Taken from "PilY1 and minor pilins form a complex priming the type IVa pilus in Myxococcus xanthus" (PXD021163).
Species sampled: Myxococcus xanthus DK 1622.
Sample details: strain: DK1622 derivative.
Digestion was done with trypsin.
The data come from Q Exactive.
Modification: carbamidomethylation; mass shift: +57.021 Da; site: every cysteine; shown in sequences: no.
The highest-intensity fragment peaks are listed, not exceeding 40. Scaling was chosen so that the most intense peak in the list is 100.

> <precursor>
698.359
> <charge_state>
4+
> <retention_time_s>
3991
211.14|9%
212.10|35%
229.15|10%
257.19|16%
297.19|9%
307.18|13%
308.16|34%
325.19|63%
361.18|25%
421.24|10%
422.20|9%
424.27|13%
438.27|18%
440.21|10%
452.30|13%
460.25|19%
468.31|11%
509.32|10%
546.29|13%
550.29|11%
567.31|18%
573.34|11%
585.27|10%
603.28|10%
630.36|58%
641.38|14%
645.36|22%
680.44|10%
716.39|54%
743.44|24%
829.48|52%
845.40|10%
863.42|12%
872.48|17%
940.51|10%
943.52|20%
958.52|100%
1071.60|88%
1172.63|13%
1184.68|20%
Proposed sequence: EGVATYLEVADANTALTQAEIGLVGER (confidence 0.90)
Modified residues: none | Calculated monoisotopic mass: 2789.4083 Da | Explained intensity: 25% | Bonds covered: 9 of 26 | Protein's organism: Myxococcus xanthus | Observed mass: 2789.407 Da | Order not shown by the fragments: E1-E8, V9-L16, T17-Q18, G25-R27
Assigned peaks: 361.18 y3, 440.21 b5-H2O, 460.25 y4, 573.34 y5, 603.28 b6-H2O, 630.36 y6, 743.44 y7, 845.40 b8-H2O, 863.42 b8, 872.48 y8, 943.52 y9, 1172.63 y11
Likely also present: NPLLEIAVELER/2 at m/z 698.39, with 212.10 b2, 325.19 b3, 438.27 b4, 546.29 y4, 567.31 b5, 645.36 y5, 716.39 y6, 829.48 y7, 958.52 y8, 1071.60 y9, 1184.68 y10